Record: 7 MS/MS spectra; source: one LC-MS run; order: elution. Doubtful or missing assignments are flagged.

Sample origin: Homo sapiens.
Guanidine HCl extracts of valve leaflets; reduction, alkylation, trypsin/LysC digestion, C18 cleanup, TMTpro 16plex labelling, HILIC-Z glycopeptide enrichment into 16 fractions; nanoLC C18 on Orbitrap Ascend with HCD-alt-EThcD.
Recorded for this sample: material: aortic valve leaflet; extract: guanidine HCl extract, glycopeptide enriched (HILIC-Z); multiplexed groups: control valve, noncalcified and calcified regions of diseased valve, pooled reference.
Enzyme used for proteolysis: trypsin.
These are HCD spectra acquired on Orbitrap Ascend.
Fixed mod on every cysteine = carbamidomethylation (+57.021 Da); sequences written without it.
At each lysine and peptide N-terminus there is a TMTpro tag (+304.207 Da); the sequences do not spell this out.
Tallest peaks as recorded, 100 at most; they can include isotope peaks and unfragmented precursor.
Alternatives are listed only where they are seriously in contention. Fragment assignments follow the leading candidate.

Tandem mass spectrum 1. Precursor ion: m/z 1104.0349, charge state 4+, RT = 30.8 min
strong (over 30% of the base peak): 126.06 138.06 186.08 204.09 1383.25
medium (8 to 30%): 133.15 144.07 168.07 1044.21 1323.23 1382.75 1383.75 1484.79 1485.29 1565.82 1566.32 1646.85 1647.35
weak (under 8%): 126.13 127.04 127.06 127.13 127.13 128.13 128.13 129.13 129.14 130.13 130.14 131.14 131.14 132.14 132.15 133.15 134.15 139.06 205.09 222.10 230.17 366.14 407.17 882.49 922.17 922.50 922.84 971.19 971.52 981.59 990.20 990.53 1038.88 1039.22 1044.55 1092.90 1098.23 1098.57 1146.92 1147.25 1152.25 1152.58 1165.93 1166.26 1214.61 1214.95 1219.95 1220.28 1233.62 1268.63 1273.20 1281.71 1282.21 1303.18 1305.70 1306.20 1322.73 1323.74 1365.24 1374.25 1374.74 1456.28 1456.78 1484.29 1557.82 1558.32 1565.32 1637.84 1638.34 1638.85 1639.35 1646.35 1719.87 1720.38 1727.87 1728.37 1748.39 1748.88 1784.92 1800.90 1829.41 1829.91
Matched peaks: b3 +KED 981.59; ox HexNAc fragment 138.06; ox HexNAc fragment 144.07; ox HexNAc-2H2O 168.07; ox HexNAc-H2O 186.08; ox HexNAc 204.09; ox HexHexNAc 366.14; Y1(3+) 922.50; Y1+Fuc(3+) 971.19; Y2(3+) 990.20; Y2+Fuc(3+) 1038.88; Y3(3+) 1044.21; Y4(3+) 1098.23; Y5(3+) 1152.25; Y0(2+) 1281.71; Y1(2+) 1383.25; Y1+Fuc(2+) 1456.28; Y2(2+) 1484.79; Y3(2+) 1565.82; Y4(2+) 1646.85; Y5(2+) 1727.87; reporter 126.13; reporter 127.13; reporter 127.13; reporter 128.13; reporter 128.13; reporter 129.13; reporter 129.14; reporter 130.13; reporter 130.14; reporter 131.14; reporter 131.14; reporter 132.14; reporter 132.15; reporter 133.15; reporter 133.15; reporter 134.15; ox HexNAc fragment+i 139.06; ox HexNAc+i 205.09; Y1(3+)+i 922.84; Y1+Fuc(3+)+i 971.52; Y2(3+)+i 990.53; Y2+Fuc(3+)+i 1039.22; Y3(3+)+i 1044.55; Y4(3+)+i 1098.57; Y5(3+)+i 1152.58; Y0(2+)+i 1282.21; Y1(2+)+i 1383.75; Y1+Fuc(2+)+i 1456.78; Y2(2+)+i 1485.29; Y3(2+)+i 1566.32; Y4(2+)+i 1647.35; Y5(2+)+i 1728.37
Likeliest peptide: KEDALN(+1850.69)ETRESETK
Posterior probability: 0.90
Next best: nothing close

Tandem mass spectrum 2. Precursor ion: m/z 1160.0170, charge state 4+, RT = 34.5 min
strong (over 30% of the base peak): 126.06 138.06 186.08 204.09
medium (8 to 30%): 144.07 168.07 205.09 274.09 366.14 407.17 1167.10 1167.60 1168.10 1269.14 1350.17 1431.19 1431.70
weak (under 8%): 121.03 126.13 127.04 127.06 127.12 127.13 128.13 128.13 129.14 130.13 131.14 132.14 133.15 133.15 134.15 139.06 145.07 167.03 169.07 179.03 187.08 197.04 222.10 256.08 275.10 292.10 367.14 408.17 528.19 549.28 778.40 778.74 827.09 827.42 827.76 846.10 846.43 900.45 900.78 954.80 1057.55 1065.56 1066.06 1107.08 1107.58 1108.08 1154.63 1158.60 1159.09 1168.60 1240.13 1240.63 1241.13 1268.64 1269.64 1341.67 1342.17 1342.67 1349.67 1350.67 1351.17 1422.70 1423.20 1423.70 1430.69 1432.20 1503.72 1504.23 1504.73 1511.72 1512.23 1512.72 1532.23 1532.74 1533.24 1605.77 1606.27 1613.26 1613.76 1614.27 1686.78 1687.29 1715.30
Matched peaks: -
Likeliest peptide: unassigned

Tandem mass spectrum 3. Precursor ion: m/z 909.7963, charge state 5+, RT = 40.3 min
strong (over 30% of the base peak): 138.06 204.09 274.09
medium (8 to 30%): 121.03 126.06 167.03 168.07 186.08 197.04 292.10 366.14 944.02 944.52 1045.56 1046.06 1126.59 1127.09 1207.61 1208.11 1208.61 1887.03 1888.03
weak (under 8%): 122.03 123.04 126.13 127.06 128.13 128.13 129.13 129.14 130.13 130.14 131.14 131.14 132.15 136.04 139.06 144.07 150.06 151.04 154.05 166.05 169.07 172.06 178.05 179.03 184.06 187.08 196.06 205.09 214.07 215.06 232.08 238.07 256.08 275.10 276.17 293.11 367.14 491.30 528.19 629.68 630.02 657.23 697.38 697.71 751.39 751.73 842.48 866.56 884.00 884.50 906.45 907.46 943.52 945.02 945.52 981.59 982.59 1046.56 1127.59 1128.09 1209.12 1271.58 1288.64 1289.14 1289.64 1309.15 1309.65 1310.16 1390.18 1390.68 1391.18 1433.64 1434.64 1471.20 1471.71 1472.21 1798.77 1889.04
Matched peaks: y2 +TR 276.17; b3 +KED 981.59; b3(2+) 491.30; ox HexNAc fragment 138.06; ox HexNAc fragment 144.07; ox HexNAc-2H2O 168.07; ox HexNAc-H2O 186.08; ox HexNAc 204.09; ox NeuAc-H2O 274.09; ox NeuAc 292.10; ox HexHexNAc 366.14; ox Hex2HexNAc 528.19; Y1(3+) 629.68; ox HexHexNAcNeuAc 657.23; Y2(3+) 697.38; Y3(3+) 751.39; Y1(2+) 944.02; Y2(2+) 1045.56; Y3(2+) 1126.59; Y4(2+) 1207.61; Y5(2+) 1288.64; Y1 1887.03; reporter 126.13; reporter 128.13; reporter 128.13; reporter 129.13; reporter 129.14; reporter 130.13; reporter 130.14; reporter 131.14; reporter 131.14; reporter 132.15; ox HexNAc fragment+i 139.06; ox HexNAc-2H2O+i 169.07; ox HexNAc-H2O+i 187.08; ox HexNAc+i 205.09; ox NeuAc-H2O+i 275.10; ox NeuAc+i 293.11; ox HexHexNAc+i 367.14; Y1(3+)+i 630.02; Y2(3+)+i 697.71; Y3(3+)+i 751.73; Y1(2+)+i 944.52; Y1(2+)+2i 945.02; Y1(2+)+3i 945.52; b3+i 982.59; Y2(2+)+i 1046.06; Y2(2+)+2i 1046.56; Y3(2+)+i 1127.09; Y3(2+)+2i 1127.59; Y3(2+)+3i 1128.09; Y4(2+)+i 1208.11; Y4(2+)+2i 1208.61; Y4(2+)+3i 1209.12; Y5(2+)+i 1289.14; Y5(2+)+2i 1289.64; Y1+i 1888.03; Y1+2i 1889.04
Likeliest peptide: KEDALN(+2861.00)ETR
Posterior probability: 0.90
Next best: nothing close

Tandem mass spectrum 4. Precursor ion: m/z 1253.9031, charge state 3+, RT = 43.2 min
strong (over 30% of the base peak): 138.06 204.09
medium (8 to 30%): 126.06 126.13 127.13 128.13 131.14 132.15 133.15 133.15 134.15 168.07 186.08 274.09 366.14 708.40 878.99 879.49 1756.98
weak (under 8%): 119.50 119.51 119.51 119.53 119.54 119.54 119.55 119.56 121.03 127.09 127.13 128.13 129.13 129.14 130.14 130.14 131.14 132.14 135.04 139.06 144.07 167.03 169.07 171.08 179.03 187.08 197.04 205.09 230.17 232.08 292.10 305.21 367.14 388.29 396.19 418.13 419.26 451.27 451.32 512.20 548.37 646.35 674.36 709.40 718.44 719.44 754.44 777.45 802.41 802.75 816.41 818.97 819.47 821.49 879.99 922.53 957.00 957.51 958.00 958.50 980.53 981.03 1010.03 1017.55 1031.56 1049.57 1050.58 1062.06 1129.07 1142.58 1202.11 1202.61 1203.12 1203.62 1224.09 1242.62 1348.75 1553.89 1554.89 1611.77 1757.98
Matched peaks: y1 +K 451.32; y3 +PC 708.40; y4 +L 821.49; y5 +T 922.53; b2 +GG 419.26; ox HexNAc fragment 138.06; ox HexNAc fragment 144.07; ox HexNAc-2H2O 168.07; ox HexNAc-H2O 186.08; ox HexNAc 204.09; ox NeuAc-H2O 274.09; ox NeuAc 292.10; ox HexHexNAc 366.14; ox HexHexNAcFuc 512.20; Y0(2+) 777.45; Y1(2+) 878.99; Y2(2+) 980.53; Y4(2+) 1142.58; Y0 1553.89; Y1 1756.98; cleaved tag 305.21; reporter 126.13; reporter 127.13; reporter 127.13; reporter 128.13; reporter 128.13; reporter 129.13; reporter 129.14; reporter 130.14; reporter 130.14; reporter 131.14; reporter 131.14; reporter 132.14; reporter 132.15; reporter 133.15; reporter 133.15; reporter 134.15; ox HexNAc fragment+i 139.06; ox HexNAc-2H2O+i 169.07; ox HexNAc-H2O+i 187.08; ox HexNAc+i 205.09; ox HexHexNAc+i 367.14; y3+i 709.40; Y1(2+)+i 879.49; Y1(2+)+2i 879.99; Y2(2+)+i 981.03; Y0+i 1554.89; Y1+i 1757.98
Likeliest peptide: GGNVTLPCK plus an N-glycan near 2206 Da; its composition is open
Posterior probability: 0.90
Next best: nothing close

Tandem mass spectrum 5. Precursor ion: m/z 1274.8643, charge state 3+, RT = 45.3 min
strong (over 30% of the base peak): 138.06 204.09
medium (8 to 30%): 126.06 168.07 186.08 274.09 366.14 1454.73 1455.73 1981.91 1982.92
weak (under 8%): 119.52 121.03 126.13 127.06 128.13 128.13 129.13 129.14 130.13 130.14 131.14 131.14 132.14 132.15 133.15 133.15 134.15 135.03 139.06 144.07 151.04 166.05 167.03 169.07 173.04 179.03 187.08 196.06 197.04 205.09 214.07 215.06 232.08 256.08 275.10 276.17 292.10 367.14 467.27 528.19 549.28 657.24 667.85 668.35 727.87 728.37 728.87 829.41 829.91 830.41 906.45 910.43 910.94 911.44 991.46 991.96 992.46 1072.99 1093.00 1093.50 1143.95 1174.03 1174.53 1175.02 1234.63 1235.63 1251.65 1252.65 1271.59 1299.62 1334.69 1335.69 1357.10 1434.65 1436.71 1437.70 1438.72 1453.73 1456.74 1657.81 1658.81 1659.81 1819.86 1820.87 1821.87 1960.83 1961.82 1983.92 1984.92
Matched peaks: -
Likeliest peptide: no peptide assigned

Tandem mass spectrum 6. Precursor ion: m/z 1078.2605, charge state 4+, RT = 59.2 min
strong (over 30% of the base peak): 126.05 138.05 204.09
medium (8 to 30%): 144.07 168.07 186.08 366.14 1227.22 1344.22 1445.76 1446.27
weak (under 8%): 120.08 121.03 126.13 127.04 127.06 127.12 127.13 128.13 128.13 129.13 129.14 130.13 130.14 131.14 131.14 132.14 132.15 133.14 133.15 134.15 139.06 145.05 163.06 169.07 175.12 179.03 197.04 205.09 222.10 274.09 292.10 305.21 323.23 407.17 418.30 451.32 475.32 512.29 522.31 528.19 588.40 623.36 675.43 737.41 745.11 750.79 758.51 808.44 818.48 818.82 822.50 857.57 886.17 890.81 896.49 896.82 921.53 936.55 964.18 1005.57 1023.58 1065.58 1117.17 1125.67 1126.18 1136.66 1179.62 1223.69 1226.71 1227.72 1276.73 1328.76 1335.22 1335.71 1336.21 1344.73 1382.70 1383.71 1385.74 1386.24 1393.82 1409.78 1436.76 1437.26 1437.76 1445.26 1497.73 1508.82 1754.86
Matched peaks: y1 +R 175.12; y4 +PHL 522.31; y5 +T 623.36; y6 +N 737.41; y7 +A 808.44; y8 +L 921.53; y10 +GS 1065.58; y11 +N 1179.62; b1 +L 418.30; b2 +G 475.32; b3 +L 588.40; b4 +S 675.43; b5 +F 822.50; b6 +N 936.55; b7 +S 1023.58; b8 +I 1136.66; b9 +S 1223.69; b12 +AVD 1508.82; b7-H2O 1005.57; b10-H2O 1276.73; ox HexNAc fragment 138.05; ox HexNAc fragment 144.07; ox HexNAc-2H2O 168.07; ox HexNAc-H2O 186.08; ox HexNAc 204.09; ox HexHexNAc 366.14; ox Hex2HexNAc 528.19; Y0(3+) 896.49; Y1(3+) 964.18; Y0(2+) 1344.22; Y1(2+) 1445.76; F immonium 120.08; cleaved tag 305.21; reporter 126.13; reporter 127.12; reporter 127.13; reporter 128.13; reporter 128.13; reporter 129.13; reporter 129.14; reporter 130.13; reporter 130.14; reporter 131.14; reporter 131.14; reporter 132.14; reporter 132.15; reporter 133.14; reporter 133.15; reporter 134.15; ox HexNAc fragment+i 139.06; ox HexNAc-2H2O+i 169.07; ox HexNAc+i 205.09; Y0(3+)+i 896.82; Y0(2+)+i 1344.73; Y1(2+)+i 1446.27
Likeliest peptide: LGLSFNSISAVDNGSLANTPHLR with an N-glycan of about 1623 Da, composition not settled
Posterior probability: 0.90
Next best: nothing close

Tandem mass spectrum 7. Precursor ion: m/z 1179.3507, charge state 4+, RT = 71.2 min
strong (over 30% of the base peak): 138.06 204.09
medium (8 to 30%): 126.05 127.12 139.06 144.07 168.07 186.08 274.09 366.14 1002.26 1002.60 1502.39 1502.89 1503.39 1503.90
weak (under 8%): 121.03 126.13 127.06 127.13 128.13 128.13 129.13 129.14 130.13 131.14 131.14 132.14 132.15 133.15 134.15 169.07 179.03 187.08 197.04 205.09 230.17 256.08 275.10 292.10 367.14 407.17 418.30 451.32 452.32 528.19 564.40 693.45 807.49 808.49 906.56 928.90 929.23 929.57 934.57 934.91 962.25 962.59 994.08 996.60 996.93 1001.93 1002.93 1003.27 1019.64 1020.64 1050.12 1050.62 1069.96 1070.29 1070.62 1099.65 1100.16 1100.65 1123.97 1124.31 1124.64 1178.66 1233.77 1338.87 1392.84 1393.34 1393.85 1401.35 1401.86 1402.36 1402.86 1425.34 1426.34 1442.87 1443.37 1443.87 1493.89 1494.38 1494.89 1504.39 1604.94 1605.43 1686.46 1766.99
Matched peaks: y1 +K 451.32; y2 +L 564.40; y3 +E 693.45; y4 +N 807.49; y5 +V 906.56; y6 +L 1019.64; y8 +TL 1233.77; b1 +I 418.30; b6 1338.87; ox HexNAc fragment 138.06; ox HexNAc fragment 144.07; ox HexNAc-2H2O 168.07; ox HexNAc-H2O 186.08; ox HexNAc 204.09; ox NeuAc-H2O 274.09; ox NeuAc 292.10; ox HexHexNAc 366.14; ox Hex2HexNAc 528.19; Y1(3+) 1001.93; Y1(2+) 1502.39; reporter 126.13; reporter 127.12; reporter 127.13; reporter 128.13; reporter 128.13; reporter 129.13; reporter 129.14; reporter 130.13; reporter 131.14; reporter 131.14; reporter 132.14; reporter 132.15; reporter 133.15; reporter 134.15; ox HexNAc fragment+i 139.06; ox HexNAc-2H2O+i 169.07; ox HexNAc-H2O+i 187.08; ox HexNAc+i 205.09; ox NeuAc-H2O+i 275.10; ox HexHexNAc+i 367.14; y1+i 452.32; y4+i 808.49; Y1(3+)+i 1002.26; Y1(3+)+2i 1002.60; Y1(3+)+3i 1002.93; y6+i 1020.64; Y1(2+)+i 1502.89; Y1(2+)+2i 1503.39; Y1(2+)+3i 1503.90
Likeliest peptide: IFLKEVNDTLLVNELK, glycosylated (about 1914 Da of glycan, composition uncertain)
Posterior probability: 0.90
Next best: nothing close